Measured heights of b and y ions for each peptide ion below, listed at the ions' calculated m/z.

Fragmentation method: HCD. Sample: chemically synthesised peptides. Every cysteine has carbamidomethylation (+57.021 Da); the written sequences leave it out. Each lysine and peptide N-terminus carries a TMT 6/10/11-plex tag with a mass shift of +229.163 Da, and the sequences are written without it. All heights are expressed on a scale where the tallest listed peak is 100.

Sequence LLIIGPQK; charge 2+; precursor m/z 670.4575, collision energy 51
343.25	100	b1
376.28	20	y1
456.34	74	b2
504.33	4	y2
569.42	17	b3
601.39	9	y3
658.41	14	y4
682.51	2	b4
771.49	3	y5

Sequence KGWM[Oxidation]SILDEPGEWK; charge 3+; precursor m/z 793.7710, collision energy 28
376.28	19	y1
423.24	50	y5^2
489.29	6	b4^2
532.80	6	b5^2
562.36	19	y2
589.34	38	b6^2
645.89	38	b7^2
703.40	75	b8^2
748.42	12	y4
767.92	100	b9^2
845.47	62	y5
909.48	12	b12^2
974.51	19	y6
1089.54	12	y7
1202.63	6	y8

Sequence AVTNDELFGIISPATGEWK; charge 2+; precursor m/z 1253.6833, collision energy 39
301.21	81	b1
376.28	64	y1
400.28	55	b2
501.32	22	b3
562.36	70	y2
615.37	21	b4
691.40	14	y3
730.39	100	b5
748.42	40	y4
849.47	29	y5
859.44	88	b6
920.50	10	y6
972.52	69	b7
1017.56	93	y7
1104.59	68	y8
1119.59	26	b8
1176.61	66	b9
1217.67	29	y9
1289.69	36	b10
1387.78	20	y11
1402.78	16	b11
1489.81	9	b12
1534.85	13	y12

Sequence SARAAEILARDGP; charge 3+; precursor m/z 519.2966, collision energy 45
116.07	81	y1
173.09	57	y2
272.67	40	b3^2
288.12	8	y3
308.19	5	b4^2
317.20	18	b1
343.71	8	b5^2
388.24	26	b2
408.23	100	b6^2
444.22	12	y4
464.77	59	b7^2
515.26	45	y5
521.32	55	b8^2
544.34	2	b3
556.83	27	b9^2
584.83	3	y11^2
620.34	3	y12^2
628.34	67	y6
686.41	2	b5
741.43	36	y7
815.46	14	b6
870.47	16	y8
928.54	10	b7
941.51	16	y9
1012.54	16	y10
1041.63	2	b8

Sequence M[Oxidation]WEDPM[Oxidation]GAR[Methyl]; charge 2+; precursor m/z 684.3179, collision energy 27
189.13	10	y1
317.19	1	y3
377.21	7	b1
561.28	100	y5
563.28	2	b2
676.31	6	y6
692.33	4	b3
805.35	1	y7
807.35	64	b4
991.43	3	y8
1179.50	2	b8

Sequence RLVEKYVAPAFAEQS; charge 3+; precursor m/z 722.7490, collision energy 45
106.05	25	y1
193.64	3	b1^2
234.11	10	y2
364.24	3	b4^2
386.27	17	b1
499.36	4	b2
542.87	27	b5^2
598.42	2	b3
624.40	100	b6^2
673.93	97	b7^2
709.45	90	b8^2
727.47	18	b4
757.98	29	b9^2
793.50	35	b10^2
867.03	6	b11^2
1247.79	3	b6
1346.86	2	b7
1417.89	3	b8

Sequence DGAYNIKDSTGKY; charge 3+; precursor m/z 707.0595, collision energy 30
345.20	30	b1
402.22	4	b2
473.26	11	b3
539.34	2	y2
596.36	12	y3
610.86	26	b7^2
628.87	15	y7^2
636.32	11	b4
668.37	100	b8^2
685.41	10	y8^2
697.41	15	y4
711.89	9	b9^2
742.43	11	y9^2
750.36	14	b5
762.41	8	b10^2
784.44	43	y5
790.92	4	b11^2
823.96	6	y10^2
859.48	3	y11^2
863.45	7	b6
887.99	27	y12^2
899.47	16	y6

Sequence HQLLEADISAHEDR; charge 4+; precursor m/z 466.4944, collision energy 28
175.12	20	y1
248.15	100	b2^2
278.63	26	y4^2
290.15	16	y2
304.69	79	b3^2
314.15	6	y5^2
357.66	25	y6^2
361.23	22	b4^2
367.23	69	b1
414.20	43	y7^2
419.19	28	y3
425.75	30	b5^2
461.27	7	b6^2
471.72	26	y8^2
495.29	79	b2
507.24	57	y9^2
518.78	40	b7^2
556.25	32	y4
571.76	70	y10^2
608.37	50	b3
627.28	28	y5
628.30	67	y11^2
684.84	11	y12^2
714.32	64	y6
721.46	10	b4
827.40	8	y7
942.43	9	y8
1013.46	13	y9

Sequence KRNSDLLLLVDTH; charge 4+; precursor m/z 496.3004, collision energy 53
156.08	100	y1
248.51	2	b2^3
257.12	18	y2
286.53	2	b3^3
294.22	3	b1^2
315.54	3	b4^3
353.88	34	b5^3
372.15	6	y3
372.27	4	b2^2
429.29	3	b3^2
471.22	2	y4
472.81	5	b4^2
530.32	86	b5^2
586.86	7	b6^2
643.40	3	b7^2
1059.63	3	b5

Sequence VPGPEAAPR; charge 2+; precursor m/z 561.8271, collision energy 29
175.12	2	y1
272.17	2	y2
329.24	74	b1
397.71	6	y8^2
414.25	15	y4
483.31	1	b3
640.34	2	y6
697.36	2	y7
709.41	11	b5
780.45	2	b6
794.42	100	y8
851.48	9	b7

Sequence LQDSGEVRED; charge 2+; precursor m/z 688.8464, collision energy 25
263.09	3	y2
343.25	15	b1
419.19	3	y3
471.31	7	b2
518.26	65	y4
557.81	21	b8^2
586.34	100	b3
622.33	52	b9^2
673.37	3	b4
704.32	2	y6
791.35	84	y7
859.44	50	b6
906.38	4	y8
958.50	6	b7
1034.44	10	y9